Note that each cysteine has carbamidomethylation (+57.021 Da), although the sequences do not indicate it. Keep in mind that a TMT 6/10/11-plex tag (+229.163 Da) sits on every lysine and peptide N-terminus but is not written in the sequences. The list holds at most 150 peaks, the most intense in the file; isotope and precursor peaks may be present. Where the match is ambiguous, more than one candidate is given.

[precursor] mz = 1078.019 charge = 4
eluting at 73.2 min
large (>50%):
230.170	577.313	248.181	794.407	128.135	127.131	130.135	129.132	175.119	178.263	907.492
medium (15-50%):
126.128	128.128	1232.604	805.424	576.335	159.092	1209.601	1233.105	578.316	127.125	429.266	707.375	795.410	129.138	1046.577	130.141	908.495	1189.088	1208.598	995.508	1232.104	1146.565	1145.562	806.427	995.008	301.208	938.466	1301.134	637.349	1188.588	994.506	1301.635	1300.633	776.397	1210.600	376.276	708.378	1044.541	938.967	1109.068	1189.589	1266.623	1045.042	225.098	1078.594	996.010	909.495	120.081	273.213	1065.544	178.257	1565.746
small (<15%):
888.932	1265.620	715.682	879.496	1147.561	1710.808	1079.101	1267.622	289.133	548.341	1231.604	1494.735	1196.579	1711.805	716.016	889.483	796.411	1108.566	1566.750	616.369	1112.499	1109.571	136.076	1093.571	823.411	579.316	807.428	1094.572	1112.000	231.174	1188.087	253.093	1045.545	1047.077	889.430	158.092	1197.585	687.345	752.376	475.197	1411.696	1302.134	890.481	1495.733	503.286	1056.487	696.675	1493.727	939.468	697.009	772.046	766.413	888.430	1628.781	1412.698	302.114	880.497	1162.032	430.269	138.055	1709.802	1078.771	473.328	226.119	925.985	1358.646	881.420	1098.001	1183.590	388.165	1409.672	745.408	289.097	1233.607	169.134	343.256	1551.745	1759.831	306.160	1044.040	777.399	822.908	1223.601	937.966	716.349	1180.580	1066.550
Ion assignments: 120.081 = immonium F, 126.128 = reporter ion, 127.125 = reporter ion, 127.131 = reporter ion, 128.128 = reporter ion, 128.135 = reporter ion, 129.132 = reporter ion, 129.138 = reporter ion, 130.135 = reporter ion, 130.141 = reporter ion, 158.092 = y1-NH3, 159.092 = immonium W, 175.119 = y1, 225.098 = int(HS), 226.119 = int(PQ), 230.170 = cleaved tag, 231.174 = cleaved tag M+1, 253.093 = int(DH), 273.213 = a1, 289.097 = int(CQ), 289.133 = y2-NH3, 301.208 = b1, 302.114 = int(WD), 306.160 = y2, 388.165 = int(CQV), 429.266 = b2, 430.269 = b2 M+1, 475.197 = int(SCQV), 548.341 = a3, 576.335 = b3, 577.313 = y5, 578.316 = y5 M+1, 579.316 = y5 M+2, 707.375 = b4, 708.378 = b4 M+1, 766.413 = a5, 776.397 = b5-H2O, 777.399 = b5-H2O M+1, 794.407 = b5, 795.410 = b5 M+1, 796.411 = b5 M+2, 805.424 = y7, 806.427 = y7 M+1, 807.428 = y7 M+2, 822.908 = y15++, 823.411 = y15++ M+1, 879.496 = a6, 880.497 = a6 M+1, 888.430 = y16++, 888.932 = y16++ M+1, 889.430 = y16++ M+2, 889.483 = b6-H2O, 890.481 = b6-H2O M+1, 907.492 = b6, 908.495 = b6 M+1, 909.495 = b6 M+2, 937.966 = y17++, 938.466 = y17++ M+1, 938.967 = y17++ M+2, 939.468 = y17++ M+3, 994.506 = y18++, 995.008 = y18++ M+1, 995.508 = y18++ M+2, 996.010 = y18++ M+3, 1044.040 = y19++, 1044.541 = y19++ M+1, 1045.042 = y19++ M+2, 1045.545 = y19++ M+3, 1093.571 = b7, 1094.572 = b7 M+1, 1145.562 = y10, 1146.565 = y10 M+1, 1147.561 = y10 M+2, 1188.087 = y21++, 1188.588 = y21++ M+1, 1189.088 = y21++ M+2, 1189.589 = y21++ M+3, 1208.598 = b8, 1209.601 = b8 M+1, 1210.600 = b8 M+2, 1231.604 = y22++, 1232.104 = y22++ M+1, 1232.604 = y22++ M+2, 1233.105 = y22++ M+3, 1265.620 = b9, 1266.623 = b9 M+1, 1267.622 = b9 M+2, 1493.727 = b11, 1494.735 = b11 M+1, 1495.733 = b11 M+2, 1709.802 = b13, 1710.808 = b13 M+1, 1711.805 = b13 M+2
Candidate: AQFMSLWDGLDTDHSCQVIVMGATNRPQDLDSAIMR via the M+1 peak, probability 90%
Molecular formula: C180[13C]4H292N51[15N]O59S4; Cleavages seen: 23 of 35; Observed mass: 4308.047 Da (M+1 peak); Residues the ladder does not order: L10-D11, T12-D13, C16-Q17, G22-R26, P27-D29, L30-D31, S32-I34

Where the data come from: This one is from Cricetulus griseus. The sample: tmt channels: CHO-K1-IgG cells, CHL-YN-IgG cells, lung tissue (triplicates); fraction: 12. Protease used: trypsin. Spectra were recorded on Orbitrap Fusion Lumos using HCD fragmentation.